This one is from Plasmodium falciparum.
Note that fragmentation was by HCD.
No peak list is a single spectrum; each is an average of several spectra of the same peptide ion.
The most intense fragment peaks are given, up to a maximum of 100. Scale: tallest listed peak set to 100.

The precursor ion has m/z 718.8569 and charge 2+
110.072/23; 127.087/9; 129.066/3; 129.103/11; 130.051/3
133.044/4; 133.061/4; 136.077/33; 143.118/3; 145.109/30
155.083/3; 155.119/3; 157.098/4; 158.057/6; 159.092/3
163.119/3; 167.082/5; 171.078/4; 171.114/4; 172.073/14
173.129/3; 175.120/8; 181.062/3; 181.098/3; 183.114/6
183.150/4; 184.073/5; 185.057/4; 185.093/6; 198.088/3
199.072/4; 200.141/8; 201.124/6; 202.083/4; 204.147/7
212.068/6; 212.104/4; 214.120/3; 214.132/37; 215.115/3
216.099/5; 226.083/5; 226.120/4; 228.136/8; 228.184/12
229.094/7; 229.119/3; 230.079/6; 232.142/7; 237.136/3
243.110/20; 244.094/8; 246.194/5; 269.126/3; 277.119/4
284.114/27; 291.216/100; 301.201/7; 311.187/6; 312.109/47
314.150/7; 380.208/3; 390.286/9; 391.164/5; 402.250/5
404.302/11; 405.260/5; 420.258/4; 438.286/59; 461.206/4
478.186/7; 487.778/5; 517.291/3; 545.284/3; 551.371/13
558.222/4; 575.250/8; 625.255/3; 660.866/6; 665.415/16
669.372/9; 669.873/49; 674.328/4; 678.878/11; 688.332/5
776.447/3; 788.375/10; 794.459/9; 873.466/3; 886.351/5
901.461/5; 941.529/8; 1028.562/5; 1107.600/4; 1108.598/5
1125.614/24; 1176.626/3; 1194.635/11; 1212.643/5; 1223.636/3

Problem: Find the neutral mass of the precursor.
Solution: 1435.699 Da [(m/z − 1.00728) × 2].

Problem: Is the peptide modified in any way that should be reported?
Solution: Yes, as follows: an iTRAQ 4-plex tag on the N-terminus, phosphorylation on S1 and an iTRAQ 4-plex tag on K9.

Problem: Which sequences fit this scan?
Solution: [iTRAQ4plex]-S[Phospho]PSFENIFK[iTRAQ4plex]
How sure: 99%
Other contenders: none in contention

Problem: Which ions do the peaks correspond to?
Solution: {"145.109": "whole tag", "157.098": "int PS-CO", "167.082": "int PS-H2O", "185.093": "int PS", "200.141": "int NI-CO", "216.099": "int EN-CO", "226.083": "int EN-H2O", "228.136": "int NI", "244.094": "int EN", "277.119": "int FE", "284.114": "a1", "291.216": "y1", "311.187": "b2-H3PO4", "312.109": "b1", "391.164": "int FEN", "438.286": "y2", "461.206": "int PSFE", "478.186": "b3-H2O", "545.284": "b4-H3PO4", "551.371": "y3", "575.250": "int PSFEN", "625.255": "b4-H2O", "665.415": "y4", "669.873": "parent-H3PO4++", "674.328": "b5-H3PO4", "688.332": "int PSFENI", "776.447": "y5-H2O", "788.375": "b6-H3PO4", "794.459": "y5", "886.351": "b6", "901.461": "b7-H3PO4", "941.529": "y6", "1028.562": "y7", "1107.600": "y8-H2O", "1108.598": "y8-H2O 13C", "1125.614": "y8"}

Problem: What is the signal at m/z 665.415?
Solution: The identity of the m/z 665.415 peak is y4: the last 4 residues (NIFK), charge 1+.

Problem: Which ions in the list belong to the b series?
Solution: b1 and b6.

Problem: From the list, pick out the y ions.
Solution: y1, y2, y3, y4, y5, y6, y7 and y8.